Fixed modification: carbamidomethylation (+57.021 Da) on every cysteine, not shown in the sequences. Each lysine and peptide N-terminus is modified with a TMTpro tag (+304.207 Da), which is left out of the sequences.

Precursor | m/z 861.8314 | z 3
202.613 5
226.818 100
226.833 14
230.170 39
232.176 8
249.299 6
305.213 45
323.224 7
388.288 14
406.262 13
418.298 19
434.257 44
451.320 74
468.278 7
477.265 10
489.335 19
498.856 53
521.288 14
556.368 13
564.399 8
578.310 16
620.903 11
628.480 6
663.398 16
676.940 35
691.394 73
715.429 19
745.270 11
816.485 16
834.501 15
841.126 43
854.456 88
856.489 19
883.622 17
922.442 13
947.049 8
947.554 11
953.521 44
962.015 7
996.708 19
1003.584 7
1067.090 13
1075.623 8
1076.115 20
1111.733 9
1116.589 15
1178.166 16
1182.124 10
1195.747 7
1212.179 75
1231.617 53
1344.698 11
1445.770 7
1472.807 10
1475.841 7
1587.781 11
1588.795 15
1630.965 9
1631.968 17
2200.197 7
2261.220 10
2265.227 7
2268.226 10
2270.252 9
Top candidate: ESGLYVYDIQDLKK
Probability correct: 99%
Other contenders: none found
Theoretical neutral mass: 2582.4777 Da; Mass error: -2.1 ppm; Cleavages seen: 13 of 13; Protein: TsaA-like domain-containing protein (Bd2256, Q6MKX1); Species: Bdellovibrio bacteriovorus
Peak assignments: cleaved tag 305.213; a1 406.262; b1 434.257; y1 451.320; y3++ 498.856; b2 521.288; y4++ 556.368; b3 578.310; a4 663.398; y6++ 676.940; b4 691.394; b5 854.456; y2 883.622; y10++ 947.049; y10++ iso1 947.554; b6 953.521; y3 996.708; y11++ 1003.584; b13++ 1067.090; y13++ 1075.623; y4 1111.733; b7 1116.589; b8 1231.617; b9 1344.698; b11 1587.781; b11 iso1 1588.795; y8 1630.965; y8 iso1 1631.968

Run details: The analysed material came from Bdellovibrio bacteriovorus HD100. Recorded for this sample: strain: HD100 and K-12 MG1655; material: cell pellet; genotype: wild type; medium: Ca/HEPES buffer. Digestion protease: trypsin. Spectra from Orbitrap Fusion Lumos.